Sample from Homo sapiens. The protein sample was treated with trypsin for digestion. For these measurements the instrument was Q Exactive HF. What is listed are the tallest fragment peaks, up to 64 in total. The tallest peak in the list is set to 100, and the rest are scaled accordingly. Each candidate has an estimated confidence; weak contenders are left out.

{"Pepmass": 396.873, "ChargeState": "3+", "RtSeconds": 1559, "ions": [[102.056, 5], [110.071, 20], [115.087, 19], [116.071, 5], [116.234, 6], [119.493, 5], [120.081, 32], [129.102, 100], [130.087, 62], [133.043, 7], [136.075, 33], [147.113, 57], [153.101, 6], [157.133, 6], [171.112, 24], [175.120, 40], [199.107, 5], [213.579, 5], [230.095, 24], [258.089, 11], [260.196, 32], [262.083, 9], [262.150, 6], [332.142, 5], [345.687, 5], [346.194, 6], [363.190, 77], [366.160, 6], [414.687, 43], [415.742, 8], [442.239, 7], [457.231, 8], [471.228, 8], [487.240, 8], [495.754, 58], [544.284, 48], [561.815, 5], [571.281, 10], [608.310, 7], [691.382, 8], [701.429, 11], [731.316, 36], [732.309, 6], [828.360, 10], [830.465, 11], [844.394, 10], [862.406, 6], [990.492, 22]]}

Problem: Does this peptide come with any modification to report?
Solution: Yes. What should be reported: carbamidomethylation on C3.

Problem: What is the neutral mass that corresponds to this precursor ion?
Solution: Take the m/z, subtract 1.00728, multiply what remains by 3, and you get 1187.597 Da.

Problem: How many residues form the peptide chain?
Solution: Its length is 10 residues.

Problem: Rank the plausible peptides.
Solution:
  TPC[+57.0215]EGRVELK (99%)

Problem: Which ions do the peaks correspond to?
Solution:
147.113	y1
260.196	y2
701.429	y6
830.465	y7
415.742	y7(2+)
990.492	y8
495.754	y8(2+)
544.284	y9(2+)
363.190	y9(3+)
199.107	b2
129.102	y1-H2O
130.087	y1-NH3
487.240	y8-NH3(2+)
171.112	a2
442.239	internal-EGRV
102.056	imm E
133.043	imm C(cam)